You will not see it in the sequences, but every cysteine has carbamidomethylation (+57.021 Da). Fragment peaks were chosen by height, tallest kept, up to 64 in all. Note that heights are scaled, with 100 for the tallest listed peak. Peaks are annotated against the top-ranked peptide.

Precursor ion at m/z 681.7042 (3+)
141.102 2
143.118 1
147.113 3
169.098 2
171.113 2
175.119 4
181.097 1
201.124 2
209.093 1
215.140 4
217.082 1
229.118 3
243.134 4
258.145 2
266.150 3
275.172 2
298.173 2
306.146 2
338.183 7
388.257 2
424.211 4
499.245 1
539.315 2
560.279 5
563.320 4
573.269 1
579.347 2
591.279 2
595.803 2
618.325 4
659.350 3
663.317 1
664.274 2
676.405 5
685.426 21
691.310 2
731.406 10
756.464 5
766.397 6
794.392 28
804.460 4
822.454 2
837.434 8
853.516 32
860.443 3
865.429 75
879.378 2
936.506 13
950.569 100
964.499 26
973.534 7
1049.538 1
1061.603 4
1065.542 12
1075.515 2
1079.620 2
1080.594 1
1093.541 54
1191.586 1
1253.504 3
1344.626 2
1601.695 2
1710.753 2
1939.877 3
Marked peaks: 147.11 is y1; 275.17 is y2; 388.26 is y3; 685.43 is y6; 756.46 is y7; 853.52 is y8; 950.57 is y9; 1079.62 is y10; 794.39 is b7; 865.43 is b8; 964.50 is b9; 1093.54 is b10; 595.80 is b11++; 258.15 is y2-NH3; 1061.60 is y10-H2O; 424.21 is b8-H2O++; 766.40 is a7; 837.43 is a8; 936.51 is a9; 1065.54 is a10; 141.10 is internal-PA-CO; 143.12 is internal-AV-CO; 169.10 is internal-PA; 171.11 is internal-AV; 201.12 is internal-TV; 229.12 is internal-DL; 266.15 is internal-PPA; 563.32 is internal-PPAPTV; 579.35 is internal-PAPTVL
Putative IDs:
  TGNRHDLAVEPPAPTVLQK (firm)
Monoisotopic mass: 2042.0909 Da; Precursor error: -0.1 ppm; Matched intensity: 81%; Backbone bonds with an ion: 10 of 18; Observed mass: 2042.091 Da; Residues the ladder does not order: T1-L7, P14-V16

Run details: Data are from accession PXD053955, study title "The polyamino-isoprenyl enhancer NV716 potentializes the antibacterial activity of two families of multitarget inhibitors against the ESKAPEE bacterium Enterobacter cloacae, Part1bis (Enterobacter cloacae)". Sample from Enterobacter cloacae. Sample conditions: strain: ATCC 23355; material: cell lysate; extract: streptavidin enrichment of click-labelled proteins. The peptides result from digestion with trypsin. What were the spectra measured on? Q Exactive Plus. The software merged each recognised isotope cluster into one peak at charge 1.